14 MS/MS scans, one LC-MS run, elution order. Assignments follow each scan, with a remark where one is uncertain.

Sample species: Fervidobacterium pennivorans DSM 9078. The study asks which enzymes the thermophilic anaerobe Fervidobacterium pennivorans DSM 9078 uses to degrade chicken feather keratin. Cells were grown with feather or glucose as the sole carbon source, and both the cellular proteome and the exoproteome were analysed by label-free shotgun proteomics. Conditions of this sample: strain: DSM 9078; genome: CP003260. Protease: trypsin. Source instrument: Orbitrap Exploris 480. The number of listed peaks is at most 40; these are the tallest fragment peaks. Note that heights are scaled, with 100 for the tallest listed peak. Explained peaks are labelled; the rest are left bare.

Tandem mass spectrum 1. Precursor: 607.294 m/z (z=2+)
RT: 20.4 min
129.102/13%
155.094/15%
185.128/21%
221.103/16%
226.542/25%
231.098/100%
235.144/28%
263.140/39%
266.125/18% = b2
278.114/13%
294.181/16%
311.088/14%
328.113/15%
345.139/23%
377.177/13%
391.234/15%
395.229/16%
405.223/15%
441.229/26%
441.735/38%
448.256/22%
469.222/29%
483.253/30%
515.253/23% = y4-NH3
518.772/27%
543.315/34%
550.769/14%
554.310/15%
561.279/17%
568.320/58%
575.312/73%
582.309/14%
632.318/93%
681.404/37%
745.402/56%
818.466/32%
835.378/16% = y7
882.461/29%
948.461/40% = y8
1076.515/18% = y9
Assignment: HQLSSEDIER
Probability correct: 90%
Theoretical neutral mass: 1212.5735 Da
Intensity explained: 10%
From protein: Chaperone protein DnaK (dnaK, H9UDN2)
Neutral mass: 1212.573 Da
Likely also present: IAM[+15.9949]HIAAM[+15.9949]APR (2+, m/z 607.31): b2 = 185.128, b4 = 469.222, y5 = 561.279, b5 = 582.309, y6 = 632.318, y7 = 745.402, y8 = 882.461

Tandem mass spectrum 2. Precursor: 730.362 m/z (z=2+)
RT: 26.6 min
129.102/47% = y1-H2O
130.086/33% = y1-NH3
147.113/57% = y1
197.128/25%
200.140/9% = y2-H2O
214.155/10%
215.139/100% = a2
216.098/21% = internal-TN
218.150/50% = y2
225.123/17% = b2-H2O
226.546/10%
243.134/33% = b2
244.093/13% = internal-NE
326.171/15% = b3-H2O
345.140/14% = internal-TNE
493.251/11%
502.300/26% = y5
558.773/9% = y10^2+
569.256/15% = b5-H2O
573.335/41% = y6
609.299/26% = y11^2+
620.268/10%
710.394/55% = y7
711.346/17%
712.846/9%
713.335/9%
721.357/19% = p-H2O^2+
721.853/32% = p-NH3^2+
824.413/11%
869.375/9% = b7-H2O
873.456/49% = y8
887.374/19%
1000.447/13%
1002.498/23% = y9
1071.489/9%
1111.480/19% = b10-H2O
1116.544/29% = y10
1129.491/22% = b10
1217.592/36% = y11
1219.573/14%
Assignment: ELTNEYHAGNIAK
Probability correct: 99%
Theoretical neutral mass: 1458.7103 Da
Intensity explained: 83%
From protein: Alanine--tRNA ligase (alaS, H9U9P0)
Neutral mass: 1458.709 Da

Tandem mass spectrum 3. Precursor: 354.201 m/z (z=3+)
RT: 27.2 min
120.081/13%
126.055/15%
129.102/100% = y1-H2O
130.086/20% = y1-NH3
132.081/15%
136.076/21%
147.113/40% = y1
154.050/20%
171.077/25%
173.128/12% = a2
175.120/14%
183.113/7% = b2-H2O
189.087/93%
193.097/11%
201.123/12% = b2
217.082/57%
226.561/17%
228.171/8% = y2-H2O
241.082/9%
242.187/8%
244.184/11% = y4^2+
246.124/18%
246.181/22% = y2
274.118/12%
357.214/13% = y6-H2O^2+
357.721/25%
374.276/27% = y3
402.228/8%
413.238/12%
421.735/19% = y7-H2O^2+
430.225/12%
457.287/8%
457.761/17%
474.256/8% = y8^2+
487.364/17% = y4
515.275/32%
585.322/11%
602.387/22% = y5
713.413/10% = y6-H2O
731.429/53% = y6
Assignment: LSEEDIKVK
Probability correct: 99%
Theoretical neutral mass: 1059.5812 Da
Intensity explained: 46%
From protein: Electron transfer flavoprotein, alpha subunit (Ferpe_1162, H9UCL8)
Neutral mass: 1059.581 Da

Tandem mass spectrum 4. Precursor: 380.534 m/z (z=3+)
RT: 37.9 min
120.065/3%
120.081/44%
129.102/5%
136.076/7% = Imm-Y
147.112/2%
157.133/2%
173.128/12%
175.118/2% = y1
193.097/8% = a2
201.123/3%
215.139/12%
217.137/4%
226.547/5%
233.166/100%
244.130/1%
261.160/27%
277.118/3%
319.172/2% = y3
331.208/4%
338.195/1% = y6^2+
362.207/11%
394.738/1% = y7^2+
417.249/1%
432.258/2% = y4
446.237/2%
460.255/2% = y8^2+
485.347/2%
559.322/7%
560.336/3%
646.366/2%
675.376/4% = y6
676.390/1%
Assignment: GYMIDKLGSR
Probability correct: 90%
Theoretical neutral mass: 1138.5805 Da
Intensity explained: 10%
From protein: Zn-dependent protease-like protein (Ferpe_1909, H9UEL5)
Neutral mass: 1138.580 Da

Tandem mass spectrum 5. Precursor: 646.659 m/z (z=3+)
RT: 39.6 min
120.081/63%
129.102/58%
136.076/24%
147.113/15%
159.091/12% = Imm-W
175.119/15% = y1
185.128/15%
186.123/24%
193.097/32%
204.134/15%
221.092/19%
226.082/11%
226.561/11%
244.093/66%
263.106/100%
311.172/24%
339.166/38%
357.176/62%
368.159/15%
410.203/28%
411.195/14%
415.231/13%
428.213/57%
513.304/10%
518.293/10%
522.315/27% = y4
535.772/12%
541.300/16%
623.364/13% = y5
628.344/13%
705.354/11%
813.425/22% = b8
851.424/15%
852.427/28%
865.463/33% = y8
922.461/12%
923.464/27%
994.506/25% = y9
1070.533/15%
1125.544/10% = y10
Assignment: GTGKVSPWMEGGQTPLHR
Probability correct: 90%
Theoretical neutral mass: 1936.9578 Da
Intensity explained: 15%
From protein: Large ribosomal subunit protein uL15 (rplO, H9UD78)
Neutral mass: 1936.955 Da

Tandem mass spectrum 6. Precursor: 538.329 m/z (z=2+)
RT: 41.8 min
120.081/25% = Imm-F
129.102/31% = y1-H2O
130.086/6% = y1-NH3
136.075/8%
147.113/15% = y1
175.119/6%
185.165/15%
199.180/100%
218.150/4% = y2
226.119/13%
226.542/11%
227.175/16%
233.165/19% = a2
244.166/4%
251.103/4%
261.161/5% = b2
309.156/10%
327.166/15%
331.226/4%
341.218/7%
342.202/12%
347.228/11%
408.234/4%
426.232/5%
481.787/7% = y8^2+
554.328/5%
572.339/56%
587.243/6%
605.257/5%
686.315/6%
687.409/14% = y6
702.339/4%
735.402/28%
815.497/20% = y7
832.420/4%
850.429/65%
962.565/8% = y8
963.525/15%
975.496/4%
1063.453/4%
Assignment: IFKDLQLAK
Probability correct: 99%
Theoretical neutral mass: 1074.6437 Da
Intensity explained: 26%
From protein: ABC-type dipeptide transport system, periplasmic component (Ferpe_0409, H9UAK6)
Neutral mass: 1074.643 Da
Likely also present: LIDYPQTVK (2+, m/z 538.80): b2 = 227.175, b3 = 342.202, y3 = 347.228, y5 = 572.339, y6 = 735.402, y7 = 850.429

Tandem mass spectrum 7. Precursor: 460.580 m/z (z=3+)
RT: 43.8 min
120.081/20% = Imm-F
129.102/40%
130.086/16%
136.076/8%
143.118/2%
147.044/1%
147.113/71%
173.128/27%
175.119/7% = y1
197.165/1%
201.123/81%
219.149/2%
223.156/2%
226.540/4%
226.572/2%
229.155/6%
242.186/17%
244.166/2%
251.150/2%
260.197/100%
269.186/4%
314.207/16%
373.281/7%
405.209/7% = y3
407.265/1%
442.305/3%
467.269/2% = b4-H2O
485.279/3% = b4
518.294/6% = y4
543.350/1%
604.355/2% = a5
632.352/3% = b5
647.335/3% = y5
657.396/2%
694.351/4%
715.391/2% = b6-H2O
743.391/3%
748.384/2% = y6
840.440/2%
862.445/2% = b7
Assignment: NRITFTEITER
Probability correct: 90%
Theoretical neutral mass: 1378.7205 Da
Intensity explained: 12%
From protein: DNA topoisomerase 1 (topA, H9UCV5)
Neutral mass: 1378.718 Da

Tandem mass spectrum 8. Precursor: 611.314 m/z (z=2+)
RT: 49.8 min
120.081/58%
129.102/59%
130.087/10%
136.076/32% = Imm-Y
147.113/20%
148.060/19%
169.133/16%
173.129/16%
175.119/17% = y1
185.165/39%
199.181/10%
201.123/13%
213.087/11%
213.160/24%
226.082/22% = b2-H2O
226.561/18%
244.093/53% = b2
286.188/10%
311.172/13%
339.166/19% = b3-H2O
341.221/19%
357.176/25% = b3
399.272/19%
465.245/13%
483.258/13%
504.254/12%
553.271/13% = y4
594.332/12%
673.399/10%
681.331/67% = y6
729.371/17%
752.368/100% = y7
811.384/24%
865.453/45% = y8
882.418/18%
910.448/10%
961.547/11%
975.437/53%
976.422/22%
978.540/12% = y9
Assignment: ENLLAGAYTNR
Probability correct: 99%
Theoretical neutral mass: 1220.6149 Da
Intensity explained: 41%
From protein: Amino acid/amide ABC transporter ATP-binding protein 2, HAAT family (Ferpe_0631, H9UB67)
Neutral mass: 1220.613 Da

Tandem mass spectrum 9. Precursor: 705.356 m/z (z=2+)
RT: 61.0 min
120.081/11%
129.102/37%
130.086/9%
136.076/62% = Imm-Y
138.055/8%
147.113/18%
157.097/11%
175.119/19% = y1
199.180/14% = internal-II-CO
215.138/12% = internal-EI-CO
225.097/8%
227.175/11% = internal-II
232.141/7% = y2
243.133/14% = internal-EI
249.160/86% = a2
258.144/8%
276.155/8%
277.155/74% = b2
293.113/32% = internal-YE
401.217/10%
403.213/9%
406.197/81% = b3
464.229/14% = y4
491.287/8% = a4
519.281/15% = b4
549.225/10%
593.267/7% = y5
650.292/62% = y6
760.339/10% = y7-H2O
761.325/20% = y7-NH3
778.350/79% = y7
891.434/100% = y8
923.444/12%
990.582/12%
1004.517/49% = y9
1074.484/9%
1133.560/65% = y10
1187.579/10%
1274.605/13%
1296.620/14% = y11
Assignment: IYEIIQGETMGR
Probability correct: 99%
Theoretical neutral mass: 1408.7021 Da
Intensity explained: 81%
From protein: Phenazine biosynthesis protein PhzF family (Ferpe_0262, H9UA65)
Neutral mass: 1408.697 Da

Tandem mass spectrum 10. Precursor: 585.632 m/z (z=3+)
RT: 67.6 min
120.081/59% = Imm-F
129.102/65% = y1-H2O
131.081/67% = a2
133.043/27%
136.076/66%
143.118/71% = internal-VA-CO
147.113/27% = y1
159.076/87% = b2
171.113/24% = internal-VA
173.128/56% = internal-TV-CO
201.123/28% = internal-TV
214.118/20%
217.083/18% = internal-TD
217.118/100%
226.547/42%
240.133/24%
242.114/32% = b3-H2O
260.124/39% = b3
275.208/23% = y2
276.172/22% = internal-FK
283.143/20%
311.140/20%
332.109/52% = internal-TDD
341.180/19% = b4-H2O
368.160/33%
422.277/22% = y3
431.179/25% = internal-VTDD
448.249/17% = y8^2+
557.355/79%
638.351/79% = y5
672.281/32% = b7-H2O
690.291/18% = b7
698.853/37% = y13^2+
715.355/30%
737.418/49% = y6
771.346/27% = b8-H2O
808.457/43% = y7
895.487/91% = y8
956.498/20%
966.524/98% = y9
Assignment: TGTVTDDVASAVSEFKK
Probability correct: 99%
Theoretical neutral mass: 1753.8734 Da
Intensity explained: 72%
From protein: Large ribosomal subunit protein uL1 (rplA, H9UCM6)
Neutral mass: 1753.874 Da

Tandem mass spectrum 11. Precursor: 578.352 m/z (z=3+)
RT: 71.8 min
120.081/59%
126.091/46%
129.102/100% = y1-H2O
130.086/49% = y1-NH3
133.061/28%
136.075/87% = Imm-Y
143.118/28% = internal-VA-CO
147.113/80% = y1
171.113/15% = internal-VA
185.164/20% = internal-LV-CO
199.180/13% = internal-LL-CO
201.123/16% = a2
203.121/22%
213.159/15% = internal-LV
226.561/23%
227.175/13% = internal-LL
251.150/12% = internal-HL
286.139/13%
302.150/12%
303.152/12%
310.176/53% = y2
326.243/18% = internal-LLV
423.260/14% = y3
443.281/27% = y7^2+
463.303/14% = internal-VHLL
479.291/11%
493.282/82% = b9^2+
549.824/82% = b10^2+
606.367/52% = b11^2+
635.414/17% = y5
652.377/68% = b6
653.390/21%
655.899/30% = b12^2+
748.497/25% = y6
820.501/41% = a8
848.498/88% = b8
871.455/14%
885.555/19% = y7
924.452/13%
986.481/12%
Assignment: DIRPVAPVHLLVIYK
Probability correct: 99%
Theoretical neutral mass: 1732.0400 Da
Intensity explained: 79%
From protein: HIT family hydrolase, diadenosine tetraphosphate hydrolase (Ferpe_1789, H9UE99)
Neutral mass: 1732.034 Da

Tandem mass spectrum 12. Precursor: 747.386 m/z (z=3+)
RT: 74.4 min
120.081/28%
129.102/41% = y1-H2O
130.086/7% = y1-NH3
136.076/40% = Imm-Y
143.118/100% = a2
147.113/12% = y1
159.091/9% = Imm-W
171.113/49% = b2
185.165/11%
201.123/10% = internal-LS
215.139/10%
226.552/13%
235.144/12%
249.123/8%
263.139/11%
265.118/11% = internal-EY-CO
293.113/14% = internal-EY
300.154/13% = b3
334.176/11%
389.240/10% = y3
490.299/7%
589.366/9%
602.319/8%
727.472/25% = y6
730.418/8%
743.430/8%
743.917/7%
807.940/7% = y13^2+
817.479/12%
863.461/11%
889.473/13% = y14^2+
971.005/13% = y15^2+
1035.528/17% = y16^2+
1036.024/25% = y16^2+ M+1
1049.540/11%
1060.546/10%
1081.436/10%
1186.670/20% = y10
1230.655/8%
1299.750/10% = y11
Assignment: AVEYYEWLSEKDPIKLEK
Probability correct: 50%
Competing matches: AVEYYEWLSEKDPLKLEK (50%)
Neutral mass: 2239.136 Da

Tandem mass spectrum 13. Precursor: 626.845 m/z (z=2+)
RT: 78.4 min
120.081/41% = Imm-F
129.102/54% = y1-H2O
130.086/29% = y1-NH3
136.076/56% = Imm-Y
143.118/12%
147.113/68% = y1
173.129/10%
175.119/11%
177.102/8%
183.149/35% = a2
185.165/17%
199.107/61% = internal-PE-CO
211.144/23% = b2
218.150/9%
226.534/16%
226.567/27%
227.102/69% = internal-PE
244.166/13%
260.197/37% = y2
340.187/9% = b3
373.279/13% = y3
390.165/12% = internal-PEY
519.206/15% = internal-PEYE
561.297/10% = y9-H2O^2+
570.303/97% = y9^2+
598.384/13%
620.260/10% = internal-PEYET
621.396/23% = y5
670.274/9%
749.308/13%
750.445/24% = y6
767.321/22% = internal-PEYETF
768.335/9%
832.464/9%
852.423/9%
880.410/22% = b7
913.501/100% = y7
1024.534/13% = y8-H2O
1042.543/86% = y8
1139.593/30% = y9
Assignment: LPEYETFILK
Probability correct: 99%
Theoretical neutral mass: 1251.6751 Da
Intensity explained: 84%
From protein: NADH:ubiquinone oxidoreductase 49 kD subunit 7 (Ferpe_2011, H9UEW5)
Neutral mass: 1251.675 Da

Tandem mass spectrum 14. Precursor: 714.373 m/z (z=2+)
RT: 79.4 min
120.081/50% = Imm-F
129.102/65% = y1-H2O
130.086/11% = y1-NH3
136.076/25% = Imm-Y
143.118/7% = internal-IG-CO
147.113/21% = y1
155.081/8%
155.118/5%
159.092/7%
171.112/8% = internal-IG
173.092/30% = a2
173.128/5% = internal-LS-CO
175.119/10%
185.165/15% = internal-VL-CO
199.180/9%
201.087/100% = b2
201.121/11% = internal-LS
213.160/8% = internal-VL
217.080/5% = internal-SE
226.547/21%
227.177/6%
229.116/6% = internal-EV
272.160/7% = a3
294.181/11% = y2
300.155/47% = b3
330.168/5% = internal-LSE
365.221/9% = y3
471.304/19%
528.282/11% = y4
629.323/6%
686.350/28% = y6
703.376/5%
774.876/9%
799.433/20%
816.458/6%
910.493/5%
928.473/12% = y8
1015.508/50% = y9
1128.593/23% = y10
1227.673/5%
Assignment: AEVLSEIGTYAFK
Probability correct: 99%
Theoretical neutral mass: 1426.7344 Da
Intensity explained: 80%
From protein: Metal-dependent carboxypeptidase (Ferpe_0864, H9UBT5)
Neutral mass: 1426.731 Da